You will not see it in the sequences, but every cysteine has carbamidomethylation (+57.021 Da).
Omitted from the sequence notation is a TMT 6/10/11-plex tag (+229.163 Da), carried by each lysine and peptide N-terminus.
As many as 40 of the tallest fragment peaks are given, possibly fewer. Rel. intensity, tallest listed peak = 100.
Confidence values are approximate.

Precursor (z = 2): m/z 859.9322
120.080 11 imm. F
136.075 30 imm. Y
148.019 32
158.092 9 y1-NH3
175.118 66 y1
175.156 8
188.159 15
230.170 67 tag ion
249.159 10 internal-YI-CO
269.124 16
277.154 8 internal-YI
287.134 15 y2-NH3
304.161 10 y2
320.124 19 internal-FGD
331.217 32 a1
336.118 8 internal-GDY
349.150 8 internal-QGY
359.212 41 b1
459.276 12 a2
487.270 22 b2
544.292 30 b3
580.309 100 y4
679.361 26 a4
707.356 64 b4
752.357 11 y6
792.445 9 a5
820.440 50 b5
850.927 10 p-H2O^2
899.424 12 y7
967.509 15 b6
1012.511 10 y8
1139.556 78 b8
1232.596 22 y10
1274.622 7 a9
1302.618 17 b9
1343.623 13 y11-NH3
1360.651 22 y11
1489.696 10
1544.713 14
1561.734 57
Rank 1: EQGYIFGDYIER, probability 99%
PTMs: only the fixed ones
Share of listed intensity explained: 85%
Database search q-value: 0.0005
Protein: Inter-alpha-trypsin inhibitor heavy chain H3 (Itih3, Q61704)
Measured neutral mass: 1717.850 Da

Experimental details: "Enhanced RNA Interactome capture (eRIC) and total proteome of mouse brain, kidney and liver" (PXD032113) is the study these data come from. Taxon: Mus musculus. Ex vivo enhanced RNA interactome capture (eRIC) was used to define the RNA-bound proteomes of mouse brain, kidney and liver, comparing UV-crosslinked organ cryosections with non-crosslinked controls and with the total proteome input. Proteins were subjected to digestion with trypsin. MS instrument: Orbitrap Fusion Lumos.